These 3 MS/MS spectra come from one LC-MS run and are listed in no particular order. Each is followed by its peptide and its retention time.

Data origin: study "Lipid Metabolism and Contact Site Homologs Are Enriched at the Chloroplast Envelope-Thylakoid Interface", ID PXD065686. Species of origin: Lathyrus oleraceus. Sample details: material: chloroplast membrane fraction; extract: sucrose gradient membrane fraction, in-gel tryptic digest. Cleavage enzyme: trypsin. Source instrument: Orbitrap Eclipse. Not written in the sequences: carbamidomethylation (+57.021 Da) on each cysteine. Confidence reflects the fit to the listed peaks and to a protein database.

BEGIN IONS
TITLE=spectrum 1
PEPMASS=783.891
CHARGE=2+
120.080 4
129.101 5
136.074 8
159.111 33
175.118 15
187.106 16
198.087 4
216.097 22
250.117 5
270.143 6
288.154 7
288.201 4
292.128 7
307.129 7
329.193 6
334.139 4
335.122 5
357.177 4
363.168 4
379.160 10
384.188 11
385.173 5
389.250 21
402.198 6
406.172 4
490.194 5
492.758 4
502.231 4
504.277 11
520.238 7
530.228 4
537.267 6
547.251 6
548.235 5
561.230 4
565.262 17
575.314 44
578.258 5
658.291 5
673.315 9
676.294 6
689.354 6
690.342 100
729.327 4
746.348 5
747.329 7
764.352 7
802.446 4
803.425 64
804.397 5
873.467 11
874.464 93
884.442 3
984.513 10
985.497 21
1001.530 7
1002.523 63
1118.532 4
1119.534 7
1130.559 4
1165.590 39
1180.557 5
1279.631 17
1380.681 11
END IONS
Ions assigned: 175.118 (y1), 288.201 (y2), 389.250 (y3), 504.277 (y4), 575.314 (y5), 690.342 (y6), 803.425 (y7), 874.464 (y8), 1002.523 (y9), 1165.590 (y10), 1279.631 (y11), 1380.681 (y12), 187.106 (b2), 288.154 (b3), 402.198 (b4), 565.262 (b5), 764.352 (b7), 673.315 (y6-NH3), 984.513 (y9-H2O), 985.497 (y9-NH3), 492.758 (y9-H2O(2+)), 270.143 (b3-H2O), 384.188 (b4-H2O), 385.173 (b4-NH3), 547.251 (b5-H2O), 548.235 (b5-NH3), 676.294 (b6-NH3), 746.348 (b7-H2O), 747.329 (b7-NH3), 159.111 (a2), 537.267 (a5), 198.087 (int. TN-H2O), 216.097 (int. TN), 292.128 (int. YQ), 363.168 (int. YQA), 379.160 (int. TNY), 406.172 (int. NYQ), 136.074 (imm Y)
Candidate: SVTNYQAIN[Deamidated]ADTLR
Assignment confidence: 99%
RT: 56.4 min

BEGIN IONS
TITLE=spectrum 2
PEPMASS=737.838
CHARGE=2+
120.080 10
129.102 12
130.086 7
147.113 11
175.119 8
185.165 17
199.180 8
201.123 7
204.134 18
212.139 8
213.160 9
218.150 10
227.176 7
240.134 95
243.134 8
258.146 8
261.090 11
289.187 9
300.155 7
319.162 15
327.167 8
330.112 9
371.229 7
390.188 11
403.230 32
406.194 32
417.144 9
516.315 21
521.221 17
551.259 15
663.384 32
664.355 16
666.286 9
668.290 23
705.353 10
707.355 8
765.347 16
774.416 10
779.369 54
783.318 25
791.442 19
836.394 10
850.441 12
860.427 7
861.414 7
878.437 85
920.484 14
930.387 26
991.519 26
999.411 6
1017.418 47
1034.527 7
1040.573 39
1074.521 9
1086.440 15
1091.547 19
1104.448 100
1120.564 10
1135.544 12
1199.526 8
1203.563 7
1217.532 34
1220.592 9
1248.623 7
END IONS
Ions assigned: 147.113 (y1), 204.134 (y2), 319.162 (y3), 406.194 (y4), 521.221 (y5), 668.290 (y6), 783.318 (y7), 930.387 (y8), 1017.418 (y9), 1104.448 (y10), 1217.532 (y11), 258.146 (b3), 371.229 (b4), 129.102 (y1-H2O), 130.086 (y1-NH3), 999.411 (y9-H2O), 1086.440 (y10-H2O), 1199.526 (y11-H2O), 240.134 (b3-H2O), 185.165 (int. VL-CO), 201.123 (int. TV), 213.160 (int. VL), 120.080 (imm F)
Candidate: GTVLSSFDFDSN[Deamidated]GK
Assignment confidence: 99%
RT: 78.3 min

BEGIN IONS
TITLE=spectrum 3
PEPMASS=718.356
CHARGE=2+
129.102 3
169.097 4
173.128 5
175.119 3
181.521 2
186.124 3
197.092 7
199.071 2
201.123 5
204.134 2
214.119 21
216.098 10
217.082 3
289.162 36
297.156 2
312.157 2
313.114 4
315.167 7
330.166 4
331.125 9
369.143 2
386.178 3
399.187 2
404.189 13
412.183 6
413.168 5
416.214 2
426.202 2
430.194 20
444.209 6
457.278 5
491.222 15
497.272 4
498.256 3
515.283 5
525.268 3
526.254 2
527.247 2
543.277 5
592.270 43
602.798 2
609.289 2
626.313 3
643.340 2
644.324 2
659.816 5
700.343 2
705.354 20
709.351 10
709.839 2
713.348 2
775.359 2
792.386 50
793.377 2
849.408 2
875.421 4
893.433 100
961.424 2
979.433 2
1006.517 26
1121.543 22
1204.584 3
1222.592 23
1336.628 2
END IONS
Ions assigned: 175.119 (y1), 289.162 (y3), 404.189 (y4), 491.222 (y5), 592.270 (y6), 705.354 (y7), 792.386 (y8), 893.433 (y9), 1006.517 (y10), 1121.543 (y11), 1222.592 (y12), 1336.628 (y13), 214.119 (b2), 315.167 (b3), 430.194 (b4), 543.277 (b5), 644.324 (b6), 386.178 (y4-H2O), 775.359 (y8-NH3), 875.421 (y9-H2O), 602.798 (y12-H2O(2+)), 659.816 (y13-H2O(2+)), 197.092 (b2-NH3), 297.156 (b3-H2O), 412.183 (b4-H2O), 413.168 (b4-NH3), 525.268 (b5-H2O), 526.254 (b5-NH3), 626.313 (b6-H2O), 713.348 (b7-H2O), 186.124 (a2), 515.283 (a5), 709.351 (p-H2O(2+)), 709.839 (p-NH3(2+)), 173.128 (int. SI-CO), 199.071 (int. TD-H2O), 201.123 (int. SI), 216.098 (int. NT), 217.082 (int. TD), 312.157 (int. TDI-H2O), 313.114 (int. NTD-H2O), 330.166 (int. TDI), 331.125 (int. NTD), 444.209 (int. NTDI)
Candidate: VNTDITSITSN[Deamidated]GGR
Assignment confidence: 98%
RT: 47.5 min